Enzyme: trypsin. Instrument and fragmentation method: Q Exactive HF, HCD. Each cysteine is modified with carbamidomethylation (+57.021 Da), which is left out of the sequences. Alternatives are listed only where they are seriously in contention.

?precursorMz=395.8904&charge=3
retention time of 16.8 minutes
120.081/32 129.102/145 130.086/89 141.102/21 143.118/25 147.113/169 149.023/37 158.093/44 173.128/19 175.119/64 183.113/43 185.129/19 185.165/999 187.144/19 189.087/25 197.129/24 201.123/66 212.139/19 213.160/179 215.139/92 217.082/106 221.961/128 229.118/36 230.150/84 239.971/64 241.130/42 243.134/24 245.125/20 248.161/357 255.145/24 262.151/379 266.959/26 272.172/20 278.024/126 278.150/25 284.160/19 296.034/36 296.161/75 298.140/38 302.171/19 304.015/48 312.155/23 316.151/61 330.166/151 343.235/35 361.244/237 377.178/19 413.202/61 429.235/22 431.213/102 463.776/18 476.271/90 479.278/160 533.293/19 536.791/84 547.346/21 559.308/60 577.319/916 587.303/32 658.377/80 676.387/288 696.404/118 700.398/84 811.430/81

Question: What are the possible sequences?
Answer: LDTRPILDSR
Assignment confidence: 99%
Alternatives: none in contention

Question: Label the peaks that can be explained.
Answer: y1 175.12, y2 262.15, y3 377.18, y6 700.40, y8^2 479.28, y9^2 536.79, b2 229.12, b3 330.17, b6 696.40, y1-NH3 158.09, y2-NH3 245.13, b3-H2O 312.16, a2 201.12